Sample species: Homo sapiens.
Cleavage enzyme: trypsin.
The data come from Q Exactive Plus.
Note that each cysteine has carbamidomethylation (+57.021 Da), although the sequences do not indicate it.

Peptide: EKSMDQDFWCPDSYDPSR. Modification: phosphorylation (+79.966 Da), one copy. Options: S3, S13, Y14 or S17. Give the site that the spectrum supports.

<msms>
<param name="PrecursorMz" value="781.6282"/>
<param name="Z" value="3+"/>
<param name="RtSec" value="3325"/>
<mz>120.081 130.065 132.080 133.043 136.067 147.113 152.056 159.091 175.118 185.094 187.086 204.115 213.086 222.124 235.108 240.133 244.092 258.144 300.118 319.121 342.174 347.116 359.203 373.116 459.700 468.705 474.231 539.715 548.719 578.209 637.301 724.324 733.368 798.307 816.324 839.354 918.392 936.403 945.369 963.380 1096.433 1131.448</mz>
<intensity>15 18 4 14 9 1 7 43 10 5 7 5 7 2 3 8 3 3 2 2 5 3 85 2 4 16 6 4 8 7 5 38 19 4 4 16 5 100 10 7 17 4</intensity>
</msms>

The peptide is EKS[Phospho]MDQDFWCPDSYDPSR; the site is S3. y6 at 724.324, y8 at 936.403 and y9 at 1096.433 can be explained by S3 but not by S13. y6 at 724.324, y8 at 936.403 and y9 at 1096.433 can be explained by S3 but not by Y14. What is seen for y3 at 359.203, y6 at 724.324 and y8 at 936.403 fits S3 and does not fit S17.

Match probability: 0.99
Interpreted peaks: 175.12 is y1 | 359.20 is y3 | 474.23 is y4 | 724.32 is y6 | 839.35 is y7 | 936.40 is y8 | 468.71 is y8^2 | 1096.43 is y9 | 548.72 is y9^2 | 258.14 is b2 | 342.17 is y3-17 | 918.39 is y8-18 | 459.70 is y8-18^2 | 539.72 is y9-18^2 | 240.13 is b2-18 | 816.32 is b7-98 | 963.38 is b8-98 | 185.09 is internal PS | 213.09 is internal PD | 244.09 is internal DQ | 300.12 is internal PDS | 319.12 is internal WC-28 | 347.12 is internal WC | 373.12 is internal CPD | 578.21 is internal PDSYD | 120.08 is F immonium | 133.04 is C(cam) immonium | 159.09 is W immonium